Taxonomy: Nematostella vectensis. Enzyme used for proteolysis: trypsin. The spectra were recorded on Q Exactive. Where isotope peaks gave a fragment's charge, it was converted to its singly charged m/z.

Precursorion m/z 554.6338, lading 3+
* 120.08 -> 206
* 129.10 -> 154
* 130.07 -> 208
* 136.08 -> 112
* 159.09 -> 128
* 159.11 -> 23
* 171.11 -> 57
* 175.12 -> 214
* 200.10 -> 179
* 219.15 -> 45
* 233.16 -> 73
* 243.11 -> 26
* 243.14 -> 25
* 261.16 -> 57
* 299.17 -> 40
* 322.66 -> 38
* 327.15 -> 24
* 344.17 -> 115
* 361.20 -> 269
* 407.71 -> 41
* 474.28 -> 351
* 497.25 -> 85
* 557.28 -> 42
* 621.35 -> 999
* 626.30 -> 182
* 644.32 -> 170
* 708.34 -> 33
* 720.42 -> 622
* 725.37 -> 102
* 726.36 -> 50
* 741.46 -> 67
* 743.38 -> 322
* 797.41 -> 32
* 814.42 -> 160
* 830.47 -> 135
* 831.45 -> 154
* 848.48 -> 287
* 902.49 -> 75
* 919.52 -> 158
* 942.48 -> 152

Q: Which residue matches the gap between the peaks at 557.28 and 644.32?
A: Between the peaks lies a gap of 87.04, matching serine (S), for which the residue mass is 87.03.

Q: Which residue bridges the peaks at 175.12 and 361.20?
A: Observed 186.08, residue mass 186.08, matched to tryptophan (W).

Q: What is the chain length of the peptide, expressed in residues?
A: Its length is 13 residues.

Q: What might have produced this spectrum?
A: KNQWSVAQVFIWR (prob. 99%)

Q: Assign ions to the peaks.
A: 120.08 (immonium F); 159.09 (immonium W); 171.11 (VA internal); 175.12 (y1+); 200.10 (AQ internal); 243.11 (NQ internal); 243.14 (b2+); 299.17 (VAQ internal); 322.66 (b5++); 344.17 (y2-NH3+); 361.20 (y2+); 407.71 (b7++); 474.28 (y3+); 557.28 (b4+); 621.35 (y4+); 626.30 (b5-H2O+); 644.32 (b5+); 720.42 (y5+); 725.37 (b6-H2O+); 726.36 (b6-NH3+); 743.38 (b6+); 814.42 (b7+); 831.45 (y6-NH3+); 848.48 (y6+); 902.49 (y7-NH3+); 919.52 (y7+); 942.48 (b8+)

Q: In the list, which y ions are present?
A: y1, y2, y3, y4, y5, y6 and y7.

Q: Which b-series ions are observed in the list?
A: b2, b4, b5, b6, b7 and b8.

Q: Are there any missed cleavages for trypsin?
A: 1 altogether: after K1.

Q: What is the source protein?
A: Methyltransferase type 11 domain-containing protein (NEMVEDRAFT_v1g178601, A7RJ18), residues 269 to 281.